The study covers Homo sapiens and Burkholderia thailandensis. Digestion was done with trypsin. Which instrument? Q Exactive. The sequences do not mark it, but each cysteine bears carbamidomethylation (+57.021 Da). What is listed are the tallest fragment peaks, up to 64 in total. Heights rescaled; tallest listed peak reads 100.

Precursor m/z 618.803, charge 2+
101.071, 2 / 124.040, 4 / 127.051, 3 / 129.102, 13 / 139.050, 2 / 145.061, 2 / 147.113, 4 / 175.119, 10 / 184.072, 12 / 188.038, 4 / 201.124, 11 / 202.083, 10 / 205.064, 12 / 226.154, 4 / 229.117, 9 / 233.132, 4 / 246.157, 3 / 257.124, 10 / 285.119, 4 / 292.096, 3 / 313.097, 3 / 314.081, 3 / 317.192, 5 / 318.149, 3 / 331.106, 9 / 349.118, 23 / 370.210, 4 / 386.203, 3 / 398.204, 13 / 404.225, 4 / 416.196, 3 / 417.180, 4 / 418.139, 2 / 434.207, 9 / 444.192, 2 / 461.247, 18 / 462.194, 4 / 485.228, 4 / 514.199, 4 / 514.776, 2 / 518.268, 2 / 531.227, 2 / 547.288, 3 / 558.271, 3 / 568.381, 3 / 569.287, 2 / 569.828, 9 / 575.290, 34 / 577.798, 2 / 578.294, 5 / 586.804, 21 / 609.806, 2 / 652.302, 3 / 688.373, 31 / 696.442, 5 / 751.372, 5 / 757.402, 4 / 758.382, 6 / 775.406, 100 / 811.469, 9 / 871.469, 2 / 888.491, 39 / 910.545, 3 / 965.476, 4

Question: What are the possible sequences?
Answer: GSGM(ox)ISLNGSAAR
Assignment confidence: 0.99
Runners-up: none in contention

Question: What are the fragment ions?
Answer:
| m/z | ion |
|---|---|
| 775.406 | y(8) |
| 888.491 | y(9) |
| 575.290 | y(6) |
| 688.373 | y(7) |
| 349.118 | b(4) |
| 586.804 | precursor-64^2 |
| 461.247 | y(5) |
| 398.204 | b(5)-64 |
| 205.064 | internal-GM(ox) |
| 184.072 | b(3)-18 |
| 201.124 | internal-IS |
| 175.119 | y(1) |
| 202.083 | b(3) |
| 331.106 | b(4)-18 |
| 758.382 | y(8)-17 |
| 317.192 | y(3) |
| 404.225 | y(4) |
| 285.119 | b(4)-64 |
| 757.402 | y(8)-18 |
| 246.157 | y(2) |
| 127.051 | b(2)-18 |
| 318.149 | internal-GM(ox)I |
| 292.096 | internal-SGM(ox) |
| 444.192 | b(5)-18 |
| 518.268 | y(10)^2 |
| 145.061 | b(2) |
| 871.469 | y(9)-17 |
| 531.227 | b(6)-18 |